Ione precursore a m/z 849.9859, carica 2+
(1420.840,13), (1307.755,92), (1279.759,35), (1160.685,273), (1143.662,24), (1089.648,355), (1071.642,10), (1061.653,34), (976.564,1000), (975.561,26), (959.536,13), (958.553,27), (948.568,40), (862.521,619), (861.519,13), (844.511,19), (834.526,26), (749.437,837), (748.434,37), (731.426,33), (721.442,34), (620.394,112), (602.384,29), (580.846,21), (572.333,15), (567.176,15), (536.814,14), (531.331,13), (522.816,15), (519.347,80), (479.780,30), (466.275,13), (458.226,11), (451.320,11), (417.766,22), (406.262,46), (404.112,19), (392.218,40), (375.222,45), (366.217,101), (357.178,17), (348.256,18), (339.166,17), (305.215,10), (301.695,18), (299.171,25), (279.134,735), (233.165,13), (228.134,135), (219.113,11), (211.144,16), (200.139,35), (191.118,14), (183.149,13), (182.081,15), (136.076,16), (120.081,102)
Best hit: (+304.21)-TLTEINIAFLPY
Match confidence: near certain
Mods: a TMTpro tag on the N-terminus | Formula: C75[13C]7H128N14[15N]2O22 | Monoisotopic mass: 1697.9565 Da | Explained intensity: 92% | Cleavages seen: 11 of 11 | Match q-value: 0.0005 | Precursor neutral mass: 1697.957 Da | Specificity: one end was not made by the enzyme
What each peak is:
182.081 → y1
279.134 → y2
392.218 → y3
406.262 → b1
519.347 → b2
620.394 → b3
749.437 → b4
862.521 → b5
976.564 → b6
1089.648 → b7
1160.685 → b8
1307.755 → b9
1420.840 → b10
602.384 → b3-H2O
731.426 → b4-H2O
844.511 → b5-H2O
958.553 → b6-H2O
959.536 → b6-NH3
1071.642 → b7-H2O
1143.662 → b8-NH3
721.442 → a4
834.526 → a5
948.568 → a6
1061.653 → a7
1279.759 → a9
183.149 → internal-LP-CO
191.118 → internal-AF-CO
200.139 → internal-IN-CO
211.144 → internal-LP
219.113 → internal-AF
228.134 → internal-IN
299.171 → internal-NIA
339.166 → internal-EIN-H2O
357.178 → internal-EIN
458.226 → internal-TEIN
120.081 → immonium F
136.076 → immonium Y
305.215 → intact tag

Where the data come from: In terms of species, the sample is from Rattus norvegicus. Sample details: material: hippocampus; time: young adult (8 weeks old at start); tmt mix: ethanol gavage and water gavage rats; fraction: 11. Cleavage enzyme: trypsin. Acquired on Q Exactive HF.